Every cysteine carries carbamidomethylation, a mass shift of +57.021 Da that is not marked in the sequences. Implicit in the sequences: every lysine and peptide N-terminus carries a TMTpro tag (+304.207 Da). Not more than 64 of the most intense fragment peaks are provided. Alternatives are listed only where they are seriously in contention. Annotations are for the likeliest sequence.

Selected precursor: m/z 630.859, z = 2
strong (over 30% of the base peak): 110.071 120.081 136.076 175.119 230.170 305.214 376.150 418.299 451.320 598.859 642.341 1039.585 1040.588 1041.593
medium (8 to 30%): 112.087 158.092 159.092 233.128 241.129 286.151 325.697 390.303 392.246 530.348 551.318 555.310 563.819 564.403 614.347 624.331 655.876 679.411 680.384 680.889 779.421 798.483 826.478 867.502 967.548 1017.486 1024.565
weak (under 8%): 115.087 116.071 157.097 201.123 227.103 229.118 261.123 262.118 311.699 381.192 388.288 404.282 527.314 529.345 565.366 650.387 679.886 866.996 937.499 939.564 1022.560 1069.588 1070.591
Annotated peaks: y(1) 175.119; b(1) 418.299; b(2) 565.366; b(4) 679.411; b(5) 826.478; b(6) 939.564; y(1)-NH3 158.092; y(7)-CH4SO 779.421; a(1) 390.303; a(5) 798.483; precursor-CH4SO 2+ 598.859; imm(R-NH3) 112.087; imm(F) 120.081; cleaved tag 305.214
Top hit: IFGGFLM[Oxidation]R 99%
Modifications: oxidation on M7 | Chemical formula: C53[13C]7H94N12[15N]2O13S | Monoisotopic mass: 1259.7021 Da | Explained intensity: 31% | Bonds covered: 6 of 7 | Measured neutral mass: 1259.703 Da | Residues whose order the peaks leave open: none

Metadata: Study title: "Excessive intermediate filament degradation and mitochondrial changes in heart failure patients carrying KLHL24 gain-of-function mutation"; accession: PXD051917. Sample: Homo sapiens. Enzyme: trypsin. Run on Orbitrap Exploris 480, fragmented with HCD.